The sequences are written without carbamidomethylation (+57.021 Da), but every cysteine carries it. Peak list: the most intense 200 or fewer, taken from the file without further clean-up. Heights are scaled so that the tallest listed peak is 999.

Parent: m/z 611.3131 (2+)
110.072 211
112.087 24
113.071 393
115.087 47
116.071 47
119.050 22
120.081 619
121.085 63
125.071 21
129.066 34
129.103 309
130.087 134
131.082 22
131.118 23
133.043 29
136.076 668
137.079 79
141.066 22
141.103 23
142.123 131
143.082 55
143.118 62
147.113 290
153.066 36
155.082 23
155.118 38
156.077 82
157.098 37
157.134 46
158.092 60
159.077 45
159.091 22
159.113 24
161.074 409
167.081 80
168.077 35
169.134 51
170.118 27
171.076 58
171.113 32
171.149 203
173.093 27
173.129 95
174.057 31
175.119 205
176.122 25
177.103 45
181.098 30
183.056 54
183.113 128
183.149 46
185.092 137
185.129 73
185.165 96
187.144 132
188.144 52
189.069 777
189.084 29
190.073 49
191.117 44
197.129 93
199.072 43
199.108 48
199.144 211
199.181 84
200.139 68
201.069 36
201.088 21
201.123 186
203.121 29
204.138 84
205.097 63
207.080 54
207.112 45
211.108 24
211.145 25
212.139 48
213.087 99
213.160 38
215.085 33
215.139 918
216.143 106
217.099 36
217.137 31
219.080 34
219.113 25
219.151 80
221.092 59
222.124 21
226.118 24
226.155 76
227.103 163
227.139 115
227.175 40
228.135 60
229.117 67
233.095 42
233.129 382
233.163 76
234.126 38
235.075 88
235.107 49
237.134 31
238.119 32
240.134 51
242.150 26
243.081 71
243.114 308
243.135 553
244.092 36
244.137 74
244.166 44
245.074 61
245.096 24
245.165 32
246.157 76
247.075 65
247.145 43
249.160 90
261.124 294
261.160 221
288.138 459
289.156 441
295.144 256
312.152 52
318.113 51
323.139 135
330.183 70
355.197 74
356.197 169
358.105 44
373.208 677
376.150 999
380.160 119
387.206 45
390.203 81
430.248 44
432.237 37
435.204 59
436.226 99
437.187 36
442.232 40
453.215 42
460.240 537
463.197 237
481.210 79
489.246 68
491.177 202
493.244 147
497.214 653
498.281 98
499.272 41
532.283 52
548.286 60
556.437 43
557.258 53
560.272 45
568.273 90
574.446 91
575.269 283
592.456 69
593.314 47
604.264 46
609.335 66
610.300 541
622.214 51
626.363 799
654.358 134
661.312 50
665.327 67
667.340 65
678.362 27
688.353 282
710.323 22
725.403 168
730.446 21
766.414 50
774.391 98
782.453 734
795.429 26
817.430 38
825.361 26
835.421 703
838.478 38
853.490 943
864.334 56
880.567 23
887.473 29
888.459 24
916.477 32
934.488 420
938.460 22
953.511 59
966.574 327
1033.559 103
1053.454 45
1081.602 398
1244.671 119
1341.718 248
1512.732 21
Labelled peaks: imm F at 120.081, imm F 13C at 121.085, y1-H2O at 129.103, y1-NH3 at 130.087, y1 at 147.113, a2 at 161.074, b2 at 189.069, b2 13C at 190.073, b3 at 288.138, internal MVV at 330.183, y3-H2O at 355.197, y3 at 373.208, b4 at 387.206, y4-H2O at 442.232, y4 at 460.240, y5-H2O at 557.258, y5 at 575.269, y6 at 688.353, y7 at 835.421, y8-H2O at 916.477, y8 at 934.488, y9 at 1033.559
Ranking:
* GMVVFLDSPEK, 0.99
Mods: none
Calculated monoisotopic mass: 1220.6111 Da
Precursor error: +0.4 ppm
Intensity explained: 24%
Cleavages seen: 8 of 10
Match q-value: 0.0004
Precursor neutral mass: 1220.612 Da
Cleavage: one end was not made by the enzyme

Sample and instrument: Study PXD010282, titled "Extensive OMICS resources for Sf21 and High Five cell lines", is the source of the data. Species in the dataset: Spodoptera frugiperda and Trichoplusia ni. The digestion used trypsin. The software merged each recognised isotope cluster into one peak at charge 1.